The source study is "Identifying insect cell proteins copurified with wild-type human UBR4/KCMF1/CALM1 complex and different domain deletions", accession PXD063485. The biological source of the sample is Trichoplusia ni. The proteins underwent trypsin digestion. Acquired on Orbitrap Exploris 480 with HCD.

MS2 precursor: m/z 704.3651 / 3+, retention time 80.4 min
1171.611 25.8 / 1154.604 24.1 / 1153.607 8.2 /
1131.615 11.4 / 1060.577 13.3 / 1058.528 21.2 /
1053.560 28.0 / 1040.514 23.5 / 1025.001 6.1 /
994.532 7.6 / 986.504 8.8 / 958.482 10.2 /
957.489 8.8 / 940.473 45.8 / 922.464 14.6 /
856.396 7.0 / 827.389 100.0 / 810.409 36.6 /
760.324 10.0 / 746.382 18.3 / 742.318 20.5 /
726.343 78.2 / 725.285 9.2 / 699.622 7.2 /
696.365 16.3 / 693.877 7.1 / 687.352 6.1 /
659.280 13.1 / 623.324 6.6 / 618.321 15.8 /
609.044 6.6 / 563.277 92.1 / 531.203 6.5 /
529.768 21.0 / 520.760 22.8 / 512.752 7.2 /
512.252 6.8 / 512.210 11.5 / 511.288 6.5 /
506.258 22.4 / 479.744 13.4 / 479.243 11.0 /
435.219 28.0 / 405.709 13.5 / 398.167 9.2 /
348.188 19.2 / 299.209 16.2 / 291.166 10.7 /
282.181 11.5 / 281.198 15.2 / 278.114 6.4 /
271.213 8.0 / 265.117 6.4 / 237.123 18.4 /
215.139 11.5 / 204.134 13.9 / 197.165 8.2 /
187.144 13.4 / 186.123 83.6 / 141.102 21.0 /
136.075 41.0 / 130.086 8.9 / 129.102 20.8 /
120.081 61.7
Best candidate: [Carbamidomethyl]-KLPDGQNFTLLTYGASGSGK
Certainty: likely
Lower-ranked matches: K[Carbamidomethyl]LPDGQNFTLLTYGASGSGK [unlikely]
The doubt is over which residue is modified.
Protein's organism: Trichoplusia ni | Neutral mass: 2110.073 Da
Assignments (top candidate):
1171.611 25.8 (b10+) / 1154.604 24.1 (y12+) / 1153.607 8.2 (b10-H2O+) /
1131.615 11.4 (none) / 1060.577 13.3 (none) / 1058.528 21.2 (b9+) /
1053.560 28.0 (y11+) / 1040.514 23.5 (b9-H2O+) / 1025.001 6.1 (none) /
994.532 7.6 (none) / 986.504 8.8 (none) / 958.482 10.2 (none) /
957.489 8.8 (b8+) / 940.473 45.8 (y10+) / 922.464 14.6 (y10-H2O+) /
856.396 7.0 (none) / 827.389 100.0 (y9+) / 810.409 36.6 (b7+) /
760.324 10.0 (none) / 746.382 18.3 (none) / 742.318 20.5 (none) /
726.343 78.2 (y8+) / 725.285 9.2 (none) / 699.622 7.2 (none) /
696.365 16.3 (b6+) / 693.877 7.1 (none) / 687.352 6.1 (none) /
659.280 13.1 (internal PDGQNF) / 623.324 6.6 (none) / 618.321 15.8 (none) /
609.044 6.6 (none) / 563.277 92.1 (y7+) / 531.203 6.5 (none) /
529.768 21.0 (b9++) / 520.760 22.8 (b9-H2O++) / 512.752 7.2 (none) /
512.252 6.8 (none) / 512.210 11.5 (internal PDGQN) / 511.288 6.5 (b4+) /
506.258 22.4 (y6+) / 479.744 13.4 (none) / 479.243 11.0 (b8++) /
435.219 28.0 (y5+) / 405.709 13.5 (b7++) / 398.167 9.2 (internal PDGQ) /
348.188 19.2 (y4+) / 299.209 16.2 (b2+) / 291.166 10.7 (y3+) /
282.181 11.5 (b2-NH3+) / 281.198 15.2 (b2-H2O+) / 278.114 6.4 (none) /
271.213 8.0 (a2+) / 265.117 6.4 (internal TY) / 237.123 18.4 (internal TY-CO) /
215.139 11.5 (internal TL) / 204.134 13.9 (y2+) / 197.165 8.2 (none) /
187.144 13.4 (internal TL-CO) / 186.123 83.6 (b1+) / 141.102 21.0 (b2-H2O++) /
136.075 41.0 (imm Y) / 130.086 8.9 (y1-NH3+) / 129.102 20.8 (y1-H2O+) /
120.081 61.7 (imm F)